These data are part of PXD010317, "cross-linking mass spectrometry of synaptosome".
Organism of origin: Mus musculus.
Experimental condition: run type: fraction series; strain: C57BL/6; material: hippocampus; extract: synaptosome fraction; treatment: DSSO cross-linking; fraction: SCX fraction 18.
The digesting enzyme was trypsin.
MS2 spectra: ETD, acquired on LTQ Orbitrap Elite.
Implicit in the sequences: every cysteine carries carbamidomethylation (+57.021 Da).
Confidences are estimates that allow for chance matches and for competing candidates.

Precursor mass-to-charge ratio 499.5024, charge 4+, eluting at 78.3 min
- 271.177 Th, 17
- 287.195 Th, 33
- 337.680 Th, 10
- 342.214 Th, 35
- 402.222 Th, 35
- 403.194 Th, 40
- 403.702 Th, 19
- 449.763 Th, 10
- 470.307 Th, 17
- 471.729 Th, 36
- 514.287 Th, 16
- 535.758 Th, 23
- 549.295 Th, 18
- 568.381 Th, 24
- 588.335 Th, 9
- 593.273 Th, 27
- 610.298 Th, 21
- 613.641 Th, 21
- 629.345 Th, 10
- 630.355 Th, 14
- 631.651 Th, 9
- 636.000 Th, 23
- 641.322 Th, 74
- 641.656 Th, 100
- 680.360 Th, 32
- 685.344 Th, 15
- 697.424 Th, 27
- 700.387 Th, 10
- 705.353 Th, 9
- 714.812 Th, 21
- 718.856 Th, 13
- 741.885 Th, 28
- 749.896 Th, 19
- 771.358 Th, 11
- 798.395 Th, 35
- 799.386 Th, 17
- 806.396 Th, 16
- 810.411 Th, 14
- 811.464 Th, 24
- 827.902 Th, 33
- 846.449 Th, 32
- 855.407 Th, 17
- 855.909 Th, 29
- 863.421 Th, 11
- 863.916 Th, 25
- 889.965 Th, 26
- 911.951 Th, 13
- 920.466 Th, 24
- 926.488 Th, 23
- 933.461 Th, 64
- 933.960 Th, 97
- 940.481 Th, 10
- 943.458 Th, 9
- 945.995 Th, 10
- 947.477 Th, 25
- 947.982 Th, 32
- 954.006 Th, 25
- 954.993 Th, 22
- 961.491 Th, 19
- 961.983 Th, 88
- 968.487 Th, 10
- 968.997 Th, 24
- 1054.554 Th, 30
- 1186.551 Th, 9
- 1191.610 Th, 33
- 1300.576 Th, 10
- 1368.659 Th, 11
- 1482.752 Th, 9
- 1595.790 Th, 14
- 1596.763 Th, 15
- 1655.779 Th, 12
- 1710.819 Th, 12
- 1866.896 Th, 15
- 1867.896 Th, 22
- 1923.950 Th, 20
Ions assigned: 287.195: z2 +RK, 337.680: z5++ +NCI, 471.729: z7++ +HM, 535.758: z8++ +Q, 593.273: z9++ +D, 714.812: z11++ +EN, 771.358: z12++ +I, 827.902: z13++ +L, 863.421: z14++ +A, 911.951: z15++ +P, 961.491: z16++ +V, 641.322: z16+++, 271.177: c3 +GVP, 342.214: c4 +A, 568.381: c6 +LI, 697.424: c7 +E, 811.464: c8 +N, 926.488: c9 +D, 1054.554: c10 +Q, 1191.610: c11 +H, 718.856: c13++ +MN, 855.407: c15++ +CI, 933.461: c16++ +R, 806.396: z6+H, 943.458: z7+H, 1186.551: z9+H, 641.656: z16+++ M+1, 855.909: c15++ M+1, 933.960: c16++ M+1
Suggested sequence: GVPALIENDQHMNCIRK
ID confidence: 99%
Elemental formula: C83H139N27O26S2; Monoisotopic mass: 1993.9826 Da; Mass error: -1.1 ppm; Cleavages seen: 15 of 16; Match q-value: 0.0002; Organism: Mus musculus; Precursor neutral mass: 1993.980 Da; Order taken from the database: C14-I15